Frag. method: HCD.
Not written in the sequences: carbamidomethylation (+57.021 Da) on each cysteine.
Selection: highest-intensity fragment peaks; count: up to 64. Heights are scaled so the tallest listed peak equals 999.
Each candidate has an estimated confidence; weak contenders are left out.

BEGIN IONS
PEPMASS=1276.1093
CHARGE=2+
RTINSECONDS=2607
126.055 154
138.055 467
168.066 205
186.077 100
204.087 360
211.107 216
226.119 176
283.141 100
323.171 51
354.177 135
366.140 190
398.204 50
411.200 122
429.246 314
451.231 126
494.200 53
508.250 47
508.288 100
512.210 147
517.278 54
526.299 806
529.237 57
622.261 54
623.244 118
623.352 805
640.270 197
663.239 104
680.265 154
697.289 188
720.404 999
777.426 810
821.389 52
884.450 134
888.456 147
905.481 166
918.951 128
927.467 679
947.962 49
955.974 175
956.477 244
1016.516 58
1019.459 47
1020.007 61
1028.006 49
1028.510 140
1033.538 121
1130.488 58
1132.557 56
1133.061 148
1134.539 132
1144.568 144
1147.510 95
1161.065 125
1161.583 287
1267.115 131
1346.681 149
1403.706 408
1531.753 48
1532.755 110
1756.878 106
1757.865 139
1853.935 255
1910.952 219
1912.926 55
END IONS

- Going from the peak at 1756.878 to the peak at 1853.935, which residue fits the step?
  The difference is 97.057, which corresponds to proline (P), residue mass 97.053.

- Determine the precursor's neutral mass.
  Take the m/z, subtract 1.00728, multiply what remains by 2, and you get 2550.204 Da.

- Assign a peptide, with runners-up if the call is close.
  DDGPQQGPPQQGGQQQQGPPPPQGK
Confidence in the match: highly likely
Other contenders: none in contention

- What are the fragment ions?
  226.12  int. PQ
283.14  int. GPQ
323.17  int. PPQ
354.18  int. PQQ
411.20  int. GPQQ
429.25  y4
451.23  int. PPQQ
508.25  int. PQQGP
517.28  int. PPPPQ
526.30  y5
623.24  b6-H2O
623.35  y6
680.27  b7-H2O
720.40  y7
777.43  y8
888.46  y9-NH3
905.48  y9
918.95  y18-NH3 2+
927.47  y18 2+
955.97  y19 2+
956.48  y19 2+ M+1
1016.52  y10-NH3
1020.01  y20 2+
1033.54  y10
1130.49  b11-H2O
1132.56  y22 2+
1133.06  y22 2+ M+1
1144.57  y11-NH3
1161.07  y23 2+
1161.58  y11
1346.68  y13
1403.71  y14
1531.75  y15
1756.88  y17
1853.94  y18
1910.95  y19

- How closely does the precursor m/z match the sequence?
  Calculated m/z 1276.0996 implies an error of +7.6 ppm.